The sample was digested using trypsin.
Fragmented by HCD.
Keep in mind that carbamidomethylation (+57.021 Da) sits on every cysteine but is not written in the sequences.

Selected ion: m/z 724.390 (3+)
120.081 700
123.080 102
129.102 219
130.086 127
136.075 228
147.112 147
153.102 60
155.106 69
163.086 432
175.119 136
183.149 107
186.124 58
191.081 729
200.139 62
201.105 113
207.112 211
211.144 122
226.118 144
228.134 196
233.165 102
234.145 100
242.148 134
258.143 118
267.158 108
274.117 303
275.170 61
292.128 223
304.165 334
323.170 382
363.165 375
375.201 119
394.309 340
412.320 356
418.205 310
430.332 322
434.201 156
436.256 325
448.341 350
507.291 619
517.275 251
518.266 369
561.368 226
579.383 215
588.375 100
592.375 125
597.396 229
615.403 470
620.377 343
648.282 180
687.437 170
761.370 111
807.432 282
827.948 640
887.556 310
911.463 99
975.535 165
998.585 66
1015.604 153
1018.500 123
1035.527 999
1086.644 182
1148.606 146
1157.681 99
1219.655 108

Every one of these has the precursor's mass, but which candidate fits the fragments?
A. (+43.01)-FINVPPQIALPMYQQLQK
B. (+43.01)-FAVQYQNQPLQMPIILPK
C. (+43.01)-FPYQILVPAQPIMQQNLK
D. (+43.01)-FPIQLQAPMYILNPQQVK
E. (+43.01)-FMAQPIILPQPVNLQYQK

Chosen: A ((+43.01)-FINVPPQIALPMYQQLQK). Matched b and y fragment ions: 12 for A, 2 for B, 2 for C, 2 for D and 3 for E.

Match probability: 99%
Assignments: 147.112 = y1 +K, 275.170 = y2 +Q, 807.432 = y6, 1035.527 = y8 +PM, 518.266 = y8 2+, 1148.606 = y9 +L, 1219.655 = y10 +A, 827.948 = y14 2+, 191.081 = b1 +(+43.01)-F, 304.165 = b2 +I, 418.205 = b3 +N, 517.275 = b4 +V, 129.102 = y1-H2O, 130.086 = y1-NH3, 258.143 = y2-NH3, 1018.500 = y8-NH3, 163.086 = a1, 183.149 = LP-CO internal, 200.139 = IN-CO internal, 211.144 = LP internal, 226.118 = PQ internal, 228.134 = IN internal, 242.148 = QI internal, 292.128 = YQ internal, 323.170 = PPQ internal, 436.256 = PPQI internal, 507.291 = PPQIA internal, 620.377 = PPQIAL internal, 648.282 = PMYQQ internal, 120.081 = imm. F, 136.075 = imm. Y